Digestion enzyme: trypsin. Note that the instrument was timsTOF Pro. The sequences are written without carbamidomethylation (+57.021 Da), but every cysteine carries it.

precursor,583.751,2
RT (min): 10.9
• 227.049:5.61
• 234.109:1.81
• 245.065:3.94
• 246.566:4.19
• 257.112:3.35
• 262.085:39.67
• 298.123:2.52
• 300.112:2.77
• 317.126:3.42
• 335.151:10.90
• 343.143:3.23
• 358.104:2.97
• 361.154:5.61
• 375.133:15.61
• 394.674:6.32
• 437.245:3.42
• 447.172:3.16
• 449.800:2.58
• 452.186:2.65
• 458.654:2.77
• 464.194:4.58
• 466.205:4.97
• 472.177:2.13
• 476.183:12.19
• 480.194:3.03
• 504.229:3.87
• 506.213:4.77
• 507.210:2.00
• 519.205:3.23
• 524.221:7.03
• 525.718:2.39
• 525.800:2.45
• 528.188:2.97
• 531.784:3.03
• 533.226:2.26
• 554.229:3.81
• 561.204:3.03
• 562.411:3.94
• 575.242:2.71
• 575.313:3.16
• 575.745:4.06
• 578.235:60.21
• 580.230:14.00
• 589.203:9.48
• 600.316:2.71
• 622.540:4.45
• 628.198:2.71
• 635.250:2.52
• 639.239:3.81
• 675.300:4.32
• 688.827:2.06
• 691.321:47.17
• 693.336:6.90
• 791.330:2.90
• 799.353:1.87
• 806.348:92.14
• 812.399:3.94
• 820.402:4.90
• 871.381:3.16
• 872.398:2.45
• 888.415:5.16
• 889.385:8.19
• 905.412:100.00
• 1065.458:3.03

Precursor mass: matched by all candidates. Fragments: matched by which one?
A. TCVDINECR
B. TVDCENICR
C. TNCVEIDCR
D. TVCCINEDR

Which one? A, TCVDINECR.

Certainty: confident
Fragment ions:
262.085: b2
335.151: y2
343.143: b3-H2O
361.154: b3
375.133: internal CVD
394.674: y6-H2O 2+
447.172: y3-NH3
464.194: y3
476.183: b4
524.221: y8-H2O 2+
533.226: y8 2+
561.204: y4-NH3
575.242: parent-NH3 2+
578.235: y4
691.321: y5
806.348: y6
905.412: y7
1065.458: y8